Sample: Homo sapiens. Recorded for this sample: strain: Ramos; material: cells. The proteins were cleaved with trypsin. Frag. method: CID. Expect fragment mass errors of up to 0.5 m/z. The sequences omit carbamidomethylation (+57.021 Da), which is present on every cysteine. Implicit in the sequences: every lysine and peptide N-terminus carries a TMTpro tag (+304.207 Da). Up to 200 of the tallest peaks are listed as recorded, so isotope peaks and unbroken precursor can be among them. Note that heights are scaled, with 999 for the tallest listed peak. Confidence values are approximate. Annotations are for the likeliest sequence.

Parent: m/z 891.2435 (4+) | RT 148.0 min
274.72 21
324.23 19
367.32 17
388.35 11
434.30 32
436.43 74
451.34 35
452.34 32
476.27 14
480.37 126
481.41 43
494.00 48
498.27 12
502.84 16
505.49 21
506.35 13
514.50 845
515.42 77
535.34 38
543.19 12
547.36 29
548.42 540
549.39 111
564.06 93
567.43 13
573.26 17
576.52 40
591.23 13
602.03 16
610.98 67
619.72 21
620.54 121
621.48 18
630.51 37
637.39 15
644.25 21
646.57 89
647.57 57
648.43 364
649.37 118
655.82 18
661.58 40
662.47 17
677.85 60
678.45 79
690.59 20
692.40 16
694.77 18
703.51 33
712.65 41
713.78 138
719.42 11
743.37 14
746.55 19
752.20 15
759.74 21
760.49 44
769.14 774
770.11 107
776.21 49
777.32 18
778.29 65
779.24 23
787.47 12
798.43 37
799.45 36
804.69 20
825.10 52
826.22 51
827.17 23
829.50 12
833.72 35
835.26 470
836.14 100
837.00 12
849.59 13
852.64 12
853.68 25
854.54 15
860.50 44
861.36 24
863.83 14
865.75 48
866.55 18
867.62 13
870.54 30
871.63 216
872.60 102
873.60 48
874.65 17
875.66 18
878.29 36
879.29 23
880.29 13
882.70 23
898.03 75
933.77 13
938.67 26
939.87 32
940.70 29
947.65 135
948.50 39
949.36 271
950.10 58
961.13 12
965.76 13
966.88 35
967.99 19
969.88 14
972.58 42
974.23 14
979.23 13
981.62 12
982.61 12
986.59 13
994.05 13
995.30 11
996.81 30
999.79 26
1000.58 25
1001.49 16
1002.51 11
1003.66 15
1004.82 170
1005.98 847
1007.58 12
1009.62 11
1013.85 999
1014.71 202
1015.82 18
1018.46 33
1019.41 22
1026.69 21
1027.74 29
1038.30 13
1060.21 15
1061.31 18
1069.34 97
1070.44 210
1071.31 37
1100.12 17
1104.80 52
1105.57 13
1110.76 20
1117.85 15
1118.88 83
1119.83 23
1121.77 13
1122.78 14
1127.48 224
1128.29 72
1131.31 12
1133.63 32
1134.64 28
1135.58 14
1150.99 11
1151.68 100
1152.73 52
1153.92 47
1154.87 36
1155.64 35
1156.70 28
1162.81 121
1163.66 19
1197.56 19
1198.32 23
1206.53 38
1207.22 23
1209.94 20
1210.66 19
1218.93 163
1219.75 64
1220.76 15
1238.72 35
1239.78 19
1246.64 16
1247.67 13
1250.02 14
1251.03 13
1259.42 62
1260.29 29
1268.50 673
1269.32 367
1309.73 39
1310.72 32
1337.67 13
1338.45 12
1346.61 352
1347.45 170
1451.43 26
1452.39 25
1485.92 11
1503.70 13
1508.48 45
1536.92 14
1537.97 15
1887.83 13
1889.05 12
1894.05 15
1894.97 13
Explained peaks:
| m/z | ion |
|---|---|
| 451.34 | y1 +K |
| 548.42 | y2 +P |
| 274.72 | y2^2+ |
| 661.58 | y3 +L |
| 871.63 | y5 +PL |
| 1027.74 | y6 +R |
| 514.50 | y6^2+ |
| 564.06 | y7^2+ +V |
| 835.26 | y12^2+ |
| 949.36 | y14^2+ +DI |
| 1013.85 | y15^2+ +E |
| 1070.44 | y16^2+ +I |
| 1127.48 | y17^2+ +N |
| 1162.81 | y18^2+ +A |
| 535.34 | b2 +ET |
| 648.43 | b3 +L |
| 860.50 | b5 +PD |
| 1151.68 | b8 +SGF |
| 1238.72 | b9 +S |
| 1309.73 | b10 +A |
| 769.14 | b12^2+ +NI |
| 1069.34 | b17^2+ |
| 1218.93 | b20^2+ +ADL |
| 1268.50 | b21^2+ +V |
| 1346.61 | b22^2+ +R |
| 1451.43 | b24^2+ +PL |
| 630.51 | b3-H2O |
| 1133.63 | b8-H2O |
| 620.54 | y8^2+ or a3 |
| 713.78 | y10^2+ or y16^3+ |
| 947.65 | b15^2+ or b6 |
| 1004.82 | b16^2+ or y15-H2O^2+ |
| 549.39 | y2 iso1 |
| 649.37 | b3 iso1 |
| 662.47 | y3 iso1 |
| 861.36 | b5 iso1 |
| 872.60 | y5 iso1 |
| 1134.64 | b8-H2O iso1 |
| 1152.73 | b8 iso1 |
| 1239.78 | b9 iso1 |
| 1310.72 | b10 iso1 |
Match: ETLPDSGFSANIEDINEADLVRPLLPK
Posterior probability: 99%
Theoretical neutral mass: 3560.9223 Da
Precursor error: +6.3 ppm
Intensity explained: 57%
Protein: Protein SON (SON, P18583)
Location: 1714-1740
Species: Homo sapiens
Order not fixed by the main ion series: E1-T2, P4-D5, S6-F8, D14-I15, N16-E17, A18-L20, P23-L24